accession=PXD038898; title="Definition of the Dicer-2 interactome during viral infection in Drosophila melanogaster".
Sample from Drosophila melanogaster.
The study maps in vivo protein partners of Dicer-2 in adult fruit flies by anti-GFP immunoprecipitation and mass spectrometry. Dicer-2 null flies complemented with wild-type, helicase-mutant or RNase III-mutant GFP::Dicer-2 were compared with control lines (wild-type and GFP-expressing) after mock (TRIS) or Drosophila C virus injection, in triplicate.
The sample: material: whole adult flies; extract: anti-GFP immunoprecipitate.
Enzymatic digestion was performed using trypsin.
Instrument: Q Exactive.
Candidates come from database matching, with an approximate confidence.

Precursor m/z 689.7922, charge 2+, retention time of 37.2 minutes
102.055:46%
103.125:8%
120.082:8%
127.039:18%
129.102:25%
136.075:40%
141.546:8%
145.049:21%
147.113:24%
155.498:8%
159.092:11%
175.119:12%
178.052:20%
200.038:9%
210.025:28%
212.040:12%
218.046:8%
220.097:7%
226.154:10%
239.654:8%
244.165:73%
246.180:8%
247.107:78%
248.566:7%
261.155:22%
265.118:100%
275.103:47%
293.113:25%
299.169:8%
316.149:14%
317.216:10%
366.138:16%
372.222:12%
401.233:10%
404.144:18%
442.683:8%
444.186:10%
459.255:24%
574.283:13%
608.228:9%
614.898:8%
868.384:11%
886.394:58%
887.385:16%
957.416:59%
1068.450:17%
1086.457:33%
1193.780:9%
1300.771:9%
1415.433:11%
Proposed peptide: EYEAN[Ammonia-loss]GGTDSGAPK
Reliability: likely
Measured neutral mass: 1377.570 Da
Assigned peaks: y1+ +K at 147.113, y2+ +P at 244.165, y4+ +GA at 372.222, y5+ +S at 459.255, y6+ +D at 574.283, y10+ at 886.394, y11+ +A at 957.416, y12+ +E at 1086.457, b2+ +EY at 293.113, y1-H2O+ at 129.102, y2-H2O+ at 226.154, y10-H2O+ at 868.384, y12-H2O+ at 1068.450, b2-H2O+ at 275.103, b3-H2O+ at 404.144, a1+ at 102.055, a2+ at 265.118, Y immonium at 136.075